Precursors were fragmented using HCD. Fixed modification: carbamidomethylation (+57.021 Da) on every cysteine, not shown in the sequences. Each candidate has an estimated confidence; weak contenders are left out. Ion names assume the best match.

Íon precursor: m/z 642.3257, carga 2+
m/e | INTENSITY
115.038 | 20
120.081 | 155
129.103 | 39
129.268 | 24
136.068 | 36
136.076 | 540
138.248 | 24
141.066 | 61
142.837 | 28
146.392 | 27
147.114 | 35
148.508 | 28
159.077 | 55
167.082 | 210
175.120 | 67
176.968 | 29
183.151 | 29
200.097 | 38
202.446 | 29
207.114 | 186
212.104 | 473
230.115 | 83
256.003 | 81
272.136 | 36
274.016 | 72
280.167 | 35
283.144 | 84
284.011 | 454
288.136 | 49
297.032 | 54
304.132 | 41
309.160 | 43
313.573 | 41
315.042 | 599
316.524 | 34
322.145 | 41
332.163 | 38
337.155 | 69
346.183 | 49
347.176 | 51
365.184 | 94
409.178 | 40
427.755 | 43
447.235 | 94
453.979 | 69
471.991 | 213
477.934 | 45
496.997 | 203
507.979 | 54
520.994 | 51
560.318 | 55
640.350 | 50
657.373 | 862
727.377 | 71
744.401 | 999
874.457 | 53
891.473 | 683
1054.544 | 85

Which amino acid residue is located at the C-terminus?
The residue is arginine (R).

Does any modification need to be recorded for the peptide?
No modification to report.

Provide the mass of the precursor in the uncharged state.
(m/z − 1.00728) × 2 = 1282.637 Da.

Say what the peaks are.
175.120 = y1; 346.183 = y3; 447.235 = y4; 560.318 = y5; 657.373 = y6; 744.401 = y7; 891.473 = y8; 1054.544 = y9; 159.077 = b2; 230.115 = b3; 272.136 = y2-NH3; 640.350 = y6-NH3; 727.377 = y7-NH3; 874.457 = y8-NH3; 141.066 = b2-H2O; 212.104 = b3-H2O; 304.132 = internal-SAY-H2O; 322.145 = internal-SAY; 332.163 = internal-FSP; 120.081 = immonium F; 136.076 = immonium Y

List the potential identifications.
ASAYFSPLTGNR
Probability correct: 0.99
Close rivals: none